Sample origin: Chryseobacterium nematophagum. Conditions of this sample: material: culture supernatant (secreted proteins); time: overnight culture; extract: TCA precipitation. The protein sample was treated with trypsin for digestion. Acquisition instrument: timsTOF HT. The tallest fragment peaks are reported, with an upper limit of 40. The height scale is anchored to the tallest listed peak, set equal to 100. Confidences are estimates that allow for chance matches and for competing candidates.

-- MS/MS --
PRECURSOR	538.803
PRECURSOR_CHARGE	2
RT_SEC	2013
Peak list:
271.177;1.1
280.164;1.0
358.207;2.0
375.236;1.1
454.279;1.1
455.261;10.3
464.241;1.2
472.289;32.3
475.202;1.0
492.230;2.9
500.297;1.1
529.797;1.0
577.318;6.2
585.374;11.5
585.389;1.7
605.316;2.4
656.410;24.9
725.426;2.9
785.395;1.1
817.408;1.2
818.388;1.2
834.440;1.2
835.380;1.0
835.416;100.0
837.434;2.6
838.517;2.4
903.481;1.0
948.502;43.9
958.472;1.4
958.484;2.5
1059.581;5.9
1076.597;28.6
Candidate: KLNKTADMR
ID confidence: 0.95
Modified residues: none
Elemental formula: C44H81N15O14S
Calculated mass: 1075.5808 Da
Measured neutral mass: 1075.591 Da
Order taken from the database: N3-T5, D7-R9
Fragment assignments: 475.20 (y4-NH3); 492.23 (y4); 529.80 (p-H2O^2); 585.37 (b5); 656.41 (b6); 817.41 (y7-H2O); 818.39 (y7-NH3); 835.42 (y7); 948.50 (y8); 1076.60 (p)